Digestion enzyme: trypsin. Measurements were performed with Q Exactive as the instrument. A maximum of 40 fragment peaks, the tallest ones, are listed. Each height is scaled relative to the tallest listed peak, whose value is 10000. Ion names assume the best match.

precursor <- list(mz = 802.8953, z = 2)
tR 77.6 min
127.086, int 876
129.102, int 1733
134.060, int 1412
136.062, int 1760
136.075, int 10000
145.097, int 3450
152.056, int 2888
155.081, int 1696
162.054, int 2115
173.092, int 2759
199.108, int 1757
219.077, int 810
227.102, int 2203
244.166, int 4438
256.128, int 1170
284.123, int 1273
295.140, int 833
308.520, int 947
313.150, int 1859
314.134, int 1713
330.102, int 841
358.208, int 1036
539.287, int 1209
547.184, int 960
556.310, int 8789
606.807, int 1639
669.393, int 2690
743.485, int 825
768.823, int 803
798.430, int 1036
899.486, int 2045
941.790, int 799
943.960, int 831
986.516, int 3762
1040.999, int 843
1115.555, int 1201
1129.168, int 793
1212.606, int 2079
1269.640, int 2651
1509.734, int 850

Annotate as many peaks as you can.
m/z 136.075: Y immonium
m/z 556.310: y5
m/z 244.166: y2
m/z 986.516: y9
m/z 145.097: a2
m/z 173.092: b2
m/z 669.393: y6
m/z 1269.640: y12
m/z 227.102: internal PE
m/z 1212.606: y11
m/z 899.486: y8
m/z 313.150: internal PTN
m/z 199.108: internal PT
m/z 129.102: y1-H2O
m/z 314.134: internal PES
m/z 155.081: b2-H2O
m/z 606.807: y11++
m/z 284.123: internal GPE
m/z 539.287: y5-NH3
m/z 1115.555: y10
m/z 358.208: y3
m/z 798.430: y7
m/z 295.140: internal PTN-H2O

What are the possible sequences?
TAYGPESTELPTNPK (0.99)

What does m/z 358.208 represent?
The signal at m/z 358.208 is annotated y3: the last 3 residues (NPK), charge 1+.